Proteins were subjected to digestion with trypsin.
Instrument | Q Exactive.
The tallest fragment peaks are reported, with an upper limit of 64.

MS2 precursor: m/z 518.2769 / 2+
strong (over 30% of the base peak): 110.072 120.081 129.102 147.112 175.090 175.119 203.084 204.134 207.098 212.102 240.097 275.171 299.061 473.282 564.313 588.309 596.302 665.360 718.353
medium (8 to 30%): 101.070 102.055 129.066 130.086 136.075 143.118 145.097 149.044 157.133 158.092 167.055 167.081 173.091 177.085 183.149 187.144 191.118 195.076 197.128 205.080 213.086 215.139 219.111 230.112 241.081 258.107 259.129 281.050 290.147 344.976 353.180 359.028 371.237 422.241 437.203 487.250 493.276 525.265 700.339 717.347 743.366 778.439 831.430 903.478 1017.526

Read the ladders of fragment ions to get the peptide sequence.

Neutral mass 1034.539 Da (precursor m/z 518.2769, 2+).

In the y series, reading runs from the C-terminus and begins at water plus a proton (19.018):
y1 147.112: +128.094 = K
y2 204.134: +57.022 = G
y3 275.171: +71.037 = A
y4 422.241: +147.070 = F
y5 493.276: +71.035 = A
y6 564.313: +71.037 = A
y7 665.360: +101.047 = T
y8 778.439: +113.079 = L/I
Delta (MH+ - last y): 257.11 = a gap that could be A + W, or E + Q

These singly charged ions give only part of the sequence: <gap 257.11>LTAAFAGK. Leu and Ile weigh the same, so both are written L.

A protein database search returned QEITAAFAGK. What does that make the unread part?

The gap of 257.11 is QE, calculated 257.101.
Total: 1034.540 Da calculated, 1034.539 Da from the precursor.

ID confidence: very strong
Peak annotations: 147.112 y1, 204.134 y2, 275.171 y3, 422.241 y4, 493.276 y5, 564.313 y6, 665.360 y7, 778.439 y8, 258.107 b2, 129.102 y1-H2O, 130.086 y1-NH3, 240.097 b2-H2O, 241.081 b2-NH3, 353.180 b3-H2O, 525.265 b5-H2O, 596.302 b6-H2O, 743.366 b7-H2O, 101.070 a1, 230.112 a2, 290.147 internal AAF, 102.055 immonium E, 120.081 immonium F